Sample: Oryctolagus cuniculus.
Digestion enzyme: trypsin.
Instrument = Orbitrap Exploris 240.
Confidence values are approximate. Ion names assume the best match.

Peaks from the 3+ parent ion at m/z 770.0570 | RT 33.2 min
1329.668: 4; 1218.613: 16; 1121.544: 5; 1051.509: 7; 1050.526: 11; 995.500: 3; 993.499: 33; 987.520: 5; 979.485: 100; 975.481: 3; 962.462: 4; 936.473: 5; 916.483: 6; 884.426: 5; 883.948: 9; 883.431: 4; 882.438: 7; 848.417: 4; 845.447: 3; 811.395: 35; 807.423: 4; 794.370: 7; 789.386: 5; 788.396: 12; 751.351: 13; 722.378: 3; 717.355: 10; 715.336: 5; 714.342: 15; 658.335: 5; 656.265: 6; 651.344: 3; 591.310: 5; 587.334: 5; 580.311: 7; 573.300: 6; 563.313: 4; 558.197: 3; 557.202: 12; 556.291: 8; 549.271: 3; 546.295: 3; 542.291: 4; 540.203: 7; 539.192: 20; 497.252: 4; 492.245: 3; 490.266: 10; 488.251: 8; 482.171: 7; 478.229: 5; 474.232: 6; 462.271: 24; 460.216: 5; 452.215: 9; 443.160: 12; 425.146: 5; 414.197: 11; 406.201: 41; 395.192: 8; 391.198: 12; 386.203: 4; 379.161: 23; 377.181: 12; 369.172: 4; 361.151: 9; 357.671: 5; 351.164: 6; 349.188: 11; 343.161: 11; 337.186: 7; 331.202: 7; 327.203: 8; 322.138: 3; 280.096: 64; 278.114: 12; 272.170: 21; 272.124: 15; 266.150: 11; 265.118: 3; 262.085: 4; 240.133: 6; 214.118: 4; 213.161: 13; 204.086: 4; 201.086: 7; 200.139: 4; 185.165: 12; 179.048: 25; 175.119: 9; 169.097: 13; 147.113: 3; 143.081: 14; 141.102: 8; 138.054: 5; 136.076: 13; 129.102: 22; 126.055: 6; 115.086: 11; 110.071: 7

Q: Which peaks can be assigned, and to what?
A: {"175.119": "y1 +R", "272.170": "y2 +P", "488.251": "y4 +SE", "714.342": "y6 +PE", "357.671": "y6^2", "811.395": "y7 +P", "406.201": "y7^2", "882.438": "y8 +A", "979.485": "y9 +P", "1050.526": "y10 +A", "1121.544": "y11 +A", "1218.613": "y12 +P", "658.335": "y13^2 +P", "883.948": "y18^2", "143.081": "b2 +AA", "272.124": "b3 +E", "343.161": "b4 +A", "414.197": "b5 +A", "542.291": "b6 +K", "807.423": "b9 +PPA", "936.473": "b10 +E", "993.499": "b11 +G", "497.252": "b11^2", "1329.668": "b15", "794.370": "y7-NH3", "962.462": "y9-NH3", "975.481": "b11-H2O", "115.086": "a2", "386.203": "a5", "141.102": "int(PA-CO)", "169.097": "int(PA)", "200.139": "int(AK)", "201.086": "int(AE)", "240.133": "int(PAA)", "266.150": "int(PPA)", "337.186": "int(PPAA)", "395.192": "int(PPAE)", "452.215": "int(PPAEG)", "492.245": "int(PAPPE)"}

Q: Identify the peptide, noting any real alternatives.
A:
  AAEAAKPPAEGPPAAPAPPESEPR [0.99]

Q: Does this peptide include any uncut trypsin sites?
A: Zero.

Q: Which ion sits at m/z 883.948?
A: The ion y18^2 gives the peak at m/z 883.948; it corresponds to the last 18 residues (PPAEGPPAAPAPPESEPR), charge 2+.

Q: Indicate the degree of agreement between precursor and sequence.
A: Calculation gives m/z 770.0571, hence an error of -0.2 ppm.